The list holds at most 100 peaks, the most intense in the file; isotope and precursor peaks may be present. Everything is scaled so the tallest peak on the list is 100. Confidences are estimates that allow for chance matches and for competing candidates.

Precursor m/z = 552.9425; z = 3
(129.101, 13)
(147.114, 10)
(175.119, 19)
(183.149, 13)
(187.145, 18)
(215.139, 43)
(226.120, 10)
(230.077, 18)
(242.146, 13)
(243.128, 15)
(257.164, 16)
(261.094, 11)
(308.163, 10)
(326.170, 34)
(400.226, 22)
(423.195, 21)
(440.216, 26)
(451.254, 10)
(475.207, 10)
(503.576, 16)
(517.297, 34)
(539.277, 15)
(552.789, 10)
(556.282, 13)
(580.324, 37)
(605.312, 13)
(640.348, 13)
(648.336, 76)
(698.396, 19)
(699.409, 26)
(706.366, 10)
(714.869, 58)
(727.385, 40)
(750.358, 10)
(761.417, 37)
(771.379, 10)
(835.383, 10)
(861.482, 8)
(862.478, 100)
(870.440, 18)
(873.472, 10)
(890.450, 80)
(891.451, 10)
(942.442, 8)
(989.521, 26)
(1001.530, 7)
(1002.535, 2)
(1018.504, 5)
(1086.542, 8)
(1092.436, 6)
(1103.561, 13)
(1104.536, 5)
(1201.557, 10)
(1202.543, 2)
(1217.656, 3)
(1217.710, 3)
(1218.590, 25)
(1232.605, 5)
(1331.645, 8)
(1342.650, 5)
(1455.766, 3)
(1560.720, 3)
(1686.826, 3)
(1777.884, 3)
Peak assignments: {"175.119": "y1+", "580.324": "y4+", "727.385": "y5+", "890.450": "y6+", "989.521": "y7+", "1103.561": "y8+", "1218.590": "y9+", "714.869": "y11++", "400.226": "y3-NH3+", "1086.542": "y8-NH3+", "1201.557": "y9-NH3+", "326.170": "internal-PLD", "440.216": "internal-NPLD", "891.451": "y6+ M+1"}
Assignment: GGNPLDNVYFYNKR, 0.99
Monoisotopic mass: 1655.8056 Da; Explained intensity: 35%; Backbone bonds with an ion: 8 of 13; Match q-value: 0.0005

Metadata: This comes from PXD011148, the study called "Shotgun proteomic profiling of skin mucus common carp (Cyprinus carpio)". Origin (species): Cyprinus carpio. Conditions of this sample: material: skin mucus; treatment: non-exposed control; group: non-exposed control. The digestion used trypsin. Measurements were performed with TripleTOF 5600 as the instrument.